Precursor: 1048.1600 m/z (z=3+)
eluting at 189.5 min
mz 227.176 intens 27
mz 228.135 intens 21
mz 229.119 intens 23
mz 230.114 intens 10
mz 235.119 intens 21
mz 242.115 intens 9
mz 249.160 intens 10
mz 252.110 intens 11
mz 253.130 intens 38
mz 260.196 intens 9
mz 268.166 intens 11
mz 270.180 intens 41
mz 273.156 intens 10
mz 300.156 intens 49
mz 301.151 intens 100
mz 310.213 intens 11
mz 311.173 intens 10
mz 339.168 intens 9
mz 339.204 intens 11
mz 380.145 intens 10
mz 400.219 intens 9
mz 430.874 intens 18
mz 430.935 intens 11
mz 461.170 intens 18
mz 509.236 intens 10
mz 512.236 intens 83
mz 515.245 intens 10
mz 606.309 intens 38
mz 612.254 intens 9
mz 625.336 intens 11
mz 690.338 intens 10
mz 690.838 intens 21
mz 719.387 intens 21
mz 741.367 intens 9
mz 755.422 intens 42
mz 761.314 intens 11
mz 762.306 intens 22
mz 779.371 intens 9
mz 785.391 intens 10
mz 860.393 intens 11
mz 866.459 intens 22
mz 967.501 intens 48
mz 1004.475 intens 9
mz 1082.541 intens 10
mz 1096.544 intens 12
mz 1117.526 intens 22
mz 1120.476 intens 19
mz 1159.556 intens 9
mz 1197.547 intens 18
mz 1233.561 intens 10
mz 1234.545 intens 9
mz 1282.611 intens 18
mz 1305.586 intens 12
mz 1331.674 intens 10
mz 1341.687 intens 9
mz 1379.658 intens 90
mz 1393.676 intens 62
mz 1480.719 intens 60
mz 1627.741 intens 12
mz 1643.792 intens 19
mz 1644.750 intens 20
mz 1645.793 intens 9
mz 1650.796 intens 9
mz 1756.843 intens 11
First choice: SNVVDDMVQSN[+0.9840]PVLYTPGEEPDHC[+57.0215]VVIK (about even) or SNVVDDMVQ[+0.9840]SNPVLYTPGEEPDHC[+57.0215]VVIK (about even) or SNVVDDMVQSNPVLYTPGEEPDHC[+57.0215]VVIK via the M+1 peak (less likely)
Measured neutral mass: 3141.458 Da
What each peak is for the first candidate: 260.20: y2 | 755.42: y6 | 967.50: y8 | 1096.54: y9 | 1282.61: y11 | 1379.66: y12 | 690.34: y12(2+) | 1480.72: y13 | 1643.79: y14 | 1756.84: y15 | 301.15: b3 | 400.22: b4 | 515.25: b5 | 761.31: b7 | 860.39: b8 | 612.25: b6-H2O | 1644.75: b15-H2O | 273.16: a3 | 310.21: int(PVL) | 461.17: int(VDDM)

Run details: The specimen is from Homo sapiens. Experimental condition: material: eutopic endometrial stromal cells; method: SILAC spike-in standard, Q Exactive LC-MS/MS. The proteins were cleaved with trypsin. Fragmentation method: HCD.